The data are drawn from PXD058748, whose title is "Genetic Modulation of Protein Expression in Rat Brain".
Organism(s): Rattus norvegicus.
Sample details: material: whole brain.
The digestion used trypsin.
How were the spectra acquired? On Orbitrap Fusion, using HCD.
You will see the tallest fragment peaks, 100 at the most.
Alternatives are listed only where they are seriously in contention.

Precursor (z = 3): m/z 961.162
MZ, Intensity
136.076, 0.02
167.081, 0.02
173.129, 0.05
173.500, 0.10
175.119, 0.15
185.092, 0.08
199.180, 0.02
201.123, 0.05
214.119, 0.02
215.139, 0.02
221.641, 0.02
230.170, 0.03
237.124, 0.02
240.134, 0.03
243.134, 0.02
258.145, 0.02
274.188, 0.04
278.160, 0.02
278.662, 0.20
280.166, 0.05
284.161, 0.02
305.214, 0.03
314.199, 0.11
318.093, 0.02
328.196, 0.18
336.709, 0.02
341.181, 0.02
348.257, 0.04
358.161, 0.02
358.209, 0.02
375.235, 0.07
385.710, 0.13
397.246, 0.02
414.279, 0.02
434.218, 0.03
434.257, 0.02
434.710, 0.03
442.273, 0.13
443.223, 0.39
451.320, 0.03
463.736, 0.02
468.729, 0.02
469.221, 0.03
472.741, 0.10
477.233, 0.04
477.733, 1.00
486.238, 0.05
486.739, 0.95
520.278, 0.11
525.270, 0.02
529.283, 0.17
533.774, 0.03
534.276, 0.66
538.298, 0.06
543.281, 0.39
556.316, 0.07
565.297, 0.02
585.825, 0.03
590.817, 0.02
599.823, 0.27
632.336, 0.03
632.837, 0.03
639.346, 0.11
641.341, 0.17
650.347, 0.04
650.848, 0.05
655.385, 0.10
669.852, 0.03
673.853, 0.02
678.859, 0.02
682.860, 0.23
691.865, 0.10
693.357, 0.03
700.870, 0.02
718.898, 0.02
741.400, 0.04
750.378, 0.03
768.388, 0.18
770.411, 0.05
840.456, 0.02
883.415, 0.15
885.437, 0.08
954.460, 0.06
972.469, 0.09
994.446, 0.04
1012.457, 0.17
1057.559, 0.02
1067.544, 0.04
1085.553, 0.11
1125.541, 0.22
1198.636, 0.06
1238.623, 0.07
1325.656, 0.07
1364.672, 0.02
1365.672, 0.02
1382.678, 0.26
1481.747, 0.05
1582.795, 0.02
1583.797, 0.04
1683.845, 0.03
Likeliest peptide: [+304.2071]-HNVDDSLLTTVGSLLEDETYTVR 99%
Chemical formula: C118[13C]7H202N30[15N]2O45
Calculated monoisotopic mass: 2880.4677 Da
Bond coverage: 22 of 22
Stretches of unproven order: none
Fragment ions: imm. Y (136.076), internal-SL-CO (173.129), y_1 (175.119), internal-SL (201.123), internal-NV (214.119), internal-LT (215.139), b_1++ (221.641), internal-TVG-H2O (240.134), internal-LE (243.134), internal-TVG (258.145), y_2 (274.188), b_2++ (278.662), tag ion (305.214), internal-DDS (318.093), b_3++ (328.196), internal-LED (358.161), y_3-NH3 (358.209), y_3 (375.235), b_4++ (385.710), a_1 (414.279), b_5-H2O++ (434.218), b_5-NH3++ (434.710), b_1 (442.273), b_5++ (443.223), b_6-H2O++ (477.733), b_6++ (486.739), b_7-H2O++ (534.276), y_4 (538.298), b_7++ (543.281), b_2 (556.316), b_8-H2O++ (590.817), b_8++ (599.823), y_5 (639.346), b_9-H2O++ (641.341), b_9++ (650.347), b_9++ isotope (650.848), b_3 (655.385), b_10-H2O++ (691.865), b_10++ (700.870), b_11-H2O++ (741.400), y_6-H2O (750.378), y_6 (768.388), b_4 (770.411), y_7 (883.415), b_5 (885.437), b_6-H2O (954.460), b_6 (972.469), y_8-H2O (994.446), y_8 (1012.457), b_17++ (1057.559), b_7-H2O (1067.544), b_7 (1085.553), y_9 (1125.541), b_8 (1198.636), y_10 (1238.623), y_11 (1325.656), y_12-H2O (1364.672), y_12-H2O isotope (1365.672), y_12 (1382.678), y_13 (1481.747), y_14 (1582.795), y_15 (1683.845)